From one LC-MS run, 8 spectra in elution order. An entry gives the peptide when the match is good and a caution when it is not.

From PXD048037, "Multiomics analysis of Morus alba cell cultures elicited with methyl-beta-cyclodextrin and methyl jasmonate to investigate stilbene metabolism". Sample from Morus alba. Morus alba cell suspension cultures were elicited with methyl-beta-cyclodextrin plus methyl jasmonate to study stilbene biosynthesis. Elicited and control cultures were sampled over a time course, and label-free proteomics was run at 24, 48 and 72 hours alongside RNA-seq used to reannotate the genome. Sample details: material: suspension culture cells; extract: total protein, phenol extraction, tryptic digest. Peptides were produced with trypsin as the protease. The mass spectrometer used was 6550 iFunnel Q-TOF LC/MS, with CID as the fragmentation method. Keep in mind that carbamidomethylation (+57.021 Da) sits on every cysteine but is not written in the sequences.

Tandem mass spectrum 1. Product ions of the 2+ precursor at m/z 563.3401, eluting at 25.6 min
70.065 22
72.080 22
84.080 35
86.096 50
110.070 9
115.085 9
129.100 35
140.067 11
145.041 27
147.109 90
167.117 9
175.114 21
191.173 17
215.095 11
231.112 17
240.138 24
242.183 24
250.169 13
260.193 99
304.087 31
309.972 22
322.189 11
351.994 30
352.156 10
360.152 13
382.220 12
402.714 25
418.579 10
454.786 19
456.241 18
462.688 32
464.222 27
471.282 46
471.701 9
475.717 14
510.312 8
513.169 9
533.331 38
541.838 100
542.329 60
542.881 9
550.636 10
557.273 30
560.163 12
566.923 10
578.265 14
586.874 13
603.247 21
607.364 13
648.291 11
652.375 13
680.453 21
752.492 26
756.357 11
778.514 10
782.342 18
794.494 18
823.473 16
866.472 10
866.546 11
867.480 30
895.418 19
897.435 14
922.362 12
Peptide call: unidentified
Neutral mass: 1124.666 Da

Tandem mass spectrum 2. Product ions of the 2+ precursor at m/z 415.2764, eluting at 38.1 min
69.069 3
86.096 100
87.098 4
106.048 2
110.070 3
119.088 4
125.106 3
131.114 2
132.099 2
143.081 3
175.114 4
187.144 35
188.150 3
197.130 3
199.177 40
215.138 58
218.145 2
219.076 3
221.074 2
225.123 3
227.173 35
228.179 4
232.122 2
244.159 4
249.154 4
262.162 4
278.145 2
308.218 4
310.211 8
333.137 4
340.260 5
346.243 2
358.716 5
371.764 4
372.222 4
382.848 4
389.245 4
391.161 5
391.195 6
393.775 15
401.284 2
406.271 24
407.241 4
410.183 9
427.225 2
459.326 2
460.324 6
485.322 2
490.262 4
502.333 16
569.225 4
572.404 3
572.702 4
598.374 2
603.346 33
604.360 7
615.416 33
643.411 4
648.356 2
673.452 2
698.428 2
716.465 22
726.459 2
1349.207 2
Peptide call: LTLIKAK(+43.01)
Estimated confidence: uncertain
Could also be: LTLIK(+43.01)AK [outside chance]
Neutral mass: 828.538 Da
Fragment matches (top candidate):
86.096 imm(L/I)
87.098 imm(L/I) iso1
187.144 a2
197.130 b2-H2O
215.138 b2
227.173 int LI
310.211 b3-H2O
372.222 y3-NH3
389.245 y3
406.271 p-H2O 2+
502.333 y4
615.416 y5
716.465 y6

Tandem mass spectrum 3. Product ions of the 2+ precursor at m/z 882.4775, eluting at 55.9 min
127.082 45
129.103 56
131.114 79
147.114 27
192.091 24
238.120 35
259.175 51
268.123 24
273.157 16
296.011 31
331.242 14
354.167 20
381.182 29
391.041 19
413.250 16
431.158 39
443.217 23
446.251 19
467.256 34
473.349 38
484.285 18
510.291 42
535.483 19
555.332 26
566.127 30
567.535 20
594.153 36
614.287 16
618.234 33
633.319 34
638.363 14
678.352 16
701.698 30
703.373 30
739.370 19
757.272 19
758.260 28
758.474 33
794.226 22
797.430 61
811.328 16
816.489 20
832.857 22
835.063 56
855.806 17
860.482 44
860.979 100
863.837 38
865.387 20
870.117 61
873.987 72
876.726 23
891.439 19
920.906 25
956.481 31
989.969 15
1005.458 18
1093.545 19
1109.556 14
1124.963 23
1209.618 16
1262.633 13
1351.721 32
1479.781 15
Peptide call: IQK(+43.01)AATYEEIKDAIK
Estimated confidence: outside chance
Could also be: (+43.01)-IQKAATYEEIKDAIK [outside chance]
Neutral mass: 1762.940 Da
Fragment matches (top candidate):
129.103 y1-H2O
147.114 y1
331.242 y3
413.250 b3
467.256 b4-NH3
484.285 b4
555.332 b5
638.363 b6-H2O
816.489 y7
873.987 p-NH3 2+
1209.618 y10
1351.721 y12

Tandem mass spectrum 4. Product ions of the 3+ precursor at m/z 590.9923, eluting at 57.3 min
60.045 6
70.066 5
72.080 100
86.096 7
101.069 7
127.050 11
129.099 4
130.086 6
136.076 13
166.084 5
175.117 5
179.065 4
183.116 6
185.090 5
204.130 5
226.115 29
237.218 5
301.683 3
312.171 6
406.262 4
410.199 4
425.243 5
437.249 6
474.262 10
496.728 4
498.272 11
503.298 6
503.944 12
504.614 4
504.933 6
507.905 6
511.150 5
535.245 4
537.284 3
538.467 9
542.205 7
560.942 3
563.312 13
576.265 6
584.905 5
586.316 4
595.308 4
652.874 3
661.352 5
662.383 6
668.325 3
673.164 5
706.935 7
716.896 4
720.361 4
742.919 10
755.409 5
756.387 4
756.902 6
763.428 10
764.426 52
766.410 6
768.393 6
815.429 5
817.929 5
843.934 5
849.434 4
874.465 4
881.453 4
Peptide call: GSVPPETVLQTVSK(+43.01)TGK
Estimated confidence: outside chance
Could also be: GSVPPETVLQTVSKTGK(+43.01) [outside chance]
Neutral mass: 1769.955 Da
Fragment matches (top candidate):
60.045 imm(S)
70.066 imm(P)
72.080 imm(V)
86.096 imm(L/I)
127.050 b2-H2O
130.086 y1-NH3
226.115 b3-H2O
437.249 y8-H2O 2+
563.312 y5
662.383 y6
668.325 b7
755.409 y14-H2O 2+
763.428 y7
764.426 y14 2+
874.465 y8-NH3

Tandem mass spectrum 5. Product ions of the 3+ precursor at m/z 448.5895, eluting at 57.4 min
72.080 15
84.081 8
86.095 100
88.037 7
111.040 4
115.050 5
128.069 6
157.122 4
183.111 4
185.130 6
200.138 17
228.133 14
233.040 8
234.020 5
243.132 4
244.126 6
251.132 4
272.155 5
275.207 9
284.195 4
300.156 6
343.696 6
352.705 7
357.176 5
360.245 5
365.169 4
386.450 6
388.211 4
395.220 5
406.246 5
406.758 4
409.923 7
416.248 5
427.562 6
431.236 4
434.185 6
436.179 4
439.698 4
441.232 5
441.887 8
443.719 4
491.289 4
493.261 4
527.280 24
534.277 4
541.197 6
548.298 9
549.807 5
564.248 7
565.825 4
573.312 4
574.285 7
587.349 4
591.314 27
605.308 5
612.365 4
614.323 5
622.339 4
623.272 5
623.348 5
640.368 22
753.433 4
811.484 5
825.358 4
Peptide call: none found
Neutral mass: 1342.747 Da

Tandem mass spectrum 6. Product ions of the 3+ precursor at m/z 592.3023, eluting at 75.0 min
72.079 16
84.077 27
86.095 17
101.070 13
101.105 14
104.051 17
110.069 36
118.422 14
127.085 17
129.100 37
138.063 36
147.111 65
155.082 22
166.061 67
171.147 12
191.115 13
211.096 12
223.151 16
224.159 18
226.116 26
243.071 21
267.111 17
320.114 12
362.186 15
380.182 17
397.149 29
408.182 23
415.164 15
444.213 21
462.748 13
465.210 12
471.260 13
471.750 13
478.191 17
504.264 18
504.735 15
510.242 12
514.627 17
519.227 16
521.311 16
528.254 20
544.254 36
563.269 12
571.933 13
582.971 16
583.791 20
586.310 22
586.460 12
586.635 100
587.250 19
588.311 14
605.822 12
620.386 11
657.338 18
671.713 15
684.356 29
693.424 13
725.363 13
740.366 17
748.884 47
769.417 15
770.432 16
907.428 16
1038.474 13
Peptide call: (+27.99)-HIEGFGVHTFTFLNK
Estimated confidence: probable
Could also be: nothing close
Intensity explained: 39% | Neutral mass: 1773.885 Da
Fragment matches:
72.079 imm(V)
86.095 imm(L/I)
110.069 imm(H)
147.111 y1
166.061 b1
408.182 b3
444.213 b8-H2O 2+
465.210 b4
504.264 y8 2+
521.311 y4
586.310 p-H2O 3+
586.635 p-NH3 3+
684.356 y12 2+
740.366 y13-NH3 2+
748.884 y13 2+
769.417 y6

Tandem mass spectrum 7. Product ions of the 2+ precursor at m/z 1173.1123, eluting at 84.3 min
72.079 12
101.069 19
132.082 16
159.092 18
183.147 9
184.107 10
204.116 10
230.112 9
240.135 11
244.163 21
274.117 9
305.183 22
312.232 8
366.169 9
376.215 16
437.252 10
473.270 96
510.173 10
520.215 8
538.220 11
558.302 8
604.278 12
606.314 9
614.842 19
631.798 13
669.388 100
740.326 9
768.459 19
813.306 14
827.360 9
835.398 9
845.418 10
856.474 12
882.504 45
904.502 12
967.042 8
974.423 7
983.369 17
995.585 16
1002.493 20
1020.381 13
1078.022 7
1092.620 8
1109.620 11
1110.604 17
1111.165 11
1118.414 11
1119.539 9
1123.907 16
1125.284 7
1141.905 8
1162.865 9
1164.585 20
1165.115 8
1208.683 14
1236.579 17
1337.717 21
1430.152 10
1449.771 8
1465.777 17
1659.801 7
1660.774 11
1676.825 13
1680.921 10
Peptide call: no reliable match
Neutral mass: 2344.210 Da

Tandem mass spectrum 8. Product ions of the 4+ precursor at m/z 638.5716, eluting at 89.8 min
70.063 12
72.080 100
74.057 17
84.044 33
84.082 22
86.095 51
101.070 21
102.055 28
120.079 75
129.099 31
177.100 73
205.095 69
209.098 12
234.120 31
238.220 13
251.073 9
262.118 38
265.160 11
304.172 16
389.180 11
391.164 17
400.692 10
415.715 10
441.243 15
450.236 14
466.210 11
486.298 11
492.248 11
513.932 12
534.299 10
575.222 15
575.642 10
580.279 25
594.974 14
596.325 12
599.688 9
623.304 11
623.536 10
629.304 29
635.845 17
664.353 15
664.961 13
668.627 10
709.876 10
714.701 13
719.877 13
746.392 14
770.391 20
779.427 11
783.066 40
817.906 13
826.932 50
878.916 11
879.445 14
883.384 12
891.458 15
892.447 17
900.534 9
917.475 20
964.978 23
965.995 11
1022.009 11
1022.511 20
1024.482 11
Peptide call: GFGFVNFELTDDAAHAVEALNGKK at M+1
Estimated confidence: probable
Could also be: nothing close
Intensity explained: 53% | Neutral mass: 2550.257 Da (M+1 peak)
Fragment matches:
72.080 imm(V)
84.044 imm(E-H2O)
84.082 imm(K-NH3)
86.095 imm(L/I)
102.055 imm(E)
120.079 imm(F)
177.100 a2
205.095 b2
234.120 a3
262.118 b3
513.932 y15 3+
596.325 y12-NH3 2+
714.701 y20 3+
719.877 y14 2+
770.391 y15 2+
826.932 y16 2+
891.458 y17 2+
964.978 y18 2+
1022.009 y19 2+
1022.511 y19 2+ iso1